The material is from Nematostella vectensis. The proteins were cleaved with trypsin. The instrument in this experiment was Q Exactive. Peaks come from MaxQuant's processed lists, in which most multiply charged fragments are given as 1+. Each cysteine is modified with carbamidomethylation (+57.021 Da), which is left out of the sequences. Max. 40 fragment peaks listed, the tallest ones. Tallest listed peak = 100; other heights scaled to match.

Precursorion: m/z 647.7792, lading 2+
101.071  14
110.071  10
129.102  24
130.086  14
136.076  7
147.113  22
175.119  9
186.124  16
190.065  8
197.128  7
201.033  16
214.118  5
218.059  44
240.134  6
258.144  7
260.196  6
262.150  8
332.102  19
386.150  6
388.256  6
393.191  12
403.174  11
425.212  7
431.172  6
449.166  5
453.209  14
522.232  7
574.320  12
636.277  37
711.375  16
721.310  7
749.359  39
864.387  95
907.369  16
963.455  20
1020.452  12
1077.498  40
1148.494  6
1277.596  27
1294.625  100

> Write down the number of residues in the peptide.
A total of 11 residues.

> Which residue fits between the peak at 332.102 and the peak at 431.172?
The gap is 99.070, which matches valine (V), residue mass 99.068.

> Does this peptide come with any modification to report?
No, there is none to report.

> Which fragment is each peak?
175.119 y1 +R
262.150 y2 +S
393.191 y3 +M
522.232 y4 +E
636.277 y5 +N
749.359 y6 +I
864.387 y7 +D
963.455 y8 +V
1077.498 y9 +N
218.059 b2 +GC
332.102 b3 +N
431.172 b4 +V
190.065 a2
403.174 a4
186.124 int. NV-CO
214.118 int. NV

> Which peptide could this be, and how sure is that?
GCNVDINEMSR
Certainty: near certain, 99%
Other possibilities: n/a

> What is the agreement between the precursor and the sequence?
Calc. m/z 647.7794, error -0.2 ppm.

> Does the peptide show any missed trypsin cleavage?
The peptide contains none.

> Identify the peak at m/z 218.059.
m/z 218.059 is b2: the first 2 residues (GC), charge 1+.